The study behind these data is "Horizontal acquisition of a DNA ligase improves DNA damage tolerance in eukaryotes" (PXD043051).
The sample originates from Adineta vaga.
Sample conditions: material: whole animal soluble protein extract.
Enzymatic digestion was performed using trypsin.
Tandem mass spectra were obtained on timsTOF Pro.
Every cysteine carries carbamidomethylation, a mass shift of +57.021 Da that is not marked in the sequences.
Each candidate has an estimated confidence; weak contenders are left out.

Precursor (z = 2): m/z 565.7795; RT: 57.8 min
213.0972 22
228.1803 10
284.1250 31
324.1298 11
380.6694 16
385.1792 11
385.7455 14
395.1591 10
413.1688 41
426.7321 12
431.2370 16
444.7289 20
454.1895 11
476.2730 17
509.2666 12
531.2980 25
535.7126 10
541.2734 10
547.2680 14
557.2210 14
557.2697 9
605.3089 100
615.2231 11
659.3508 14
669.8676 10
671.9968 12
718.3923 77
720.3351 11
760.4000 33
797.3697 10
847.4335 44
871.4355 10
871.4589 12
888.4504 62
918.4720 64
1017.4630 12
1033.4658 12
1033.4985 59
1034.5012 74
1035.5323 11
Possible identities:
1. PDAEIEAMVR [99%]
Formula: C47H79N13O17S | Theoretical neutral mass: 1129.5438 Da | Mass error: +0.6 ppm | Share of listed intensity explained: 52% | Bonds covered: 5 of 9 | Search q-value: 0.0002 | Measured neutral mass: 1129.544 Da | Stretches of unproven order: E6-R10
Annotated peaks:
213.0972 22 ?
228.1803 10 ?
284.1250 31 b3
324.1298 11 ?
380.6694 16 ?
385.1792 11 ?
385.7455 14 ?
395.1591 10 b4-H2O
413.1688 41 b4
426.7321 12 ?
431.2370 16 ?
444.7289 20 ?
454.1895 11 ?
476.2730 17 ?
509.2666 12 ?
531.2980 25 ?
535.7126 10 ?
541.2734 10 ?
547.2680 14 ?
557.2210 14 ?
557.2697 9 precursor-NH3 2+
605.3089 100 y5
615.2231 11 ?
659.3508 14 ?
669.8676 10 ?
671.9968 12 ?
718.3923 77 y6
720.3351 11 ?
760.4000 33 ?
797.3697 10 ?
847.4335 44 y7
871.4355 10 ?
871.4589 12 ?
888.4504 62 ?
918.4720 64 y8
1017.4630 12 ?
1033.4658 12 ?
1033.4985 59 y9
1034.5012 74 y9 13C
1035.5323 11 ?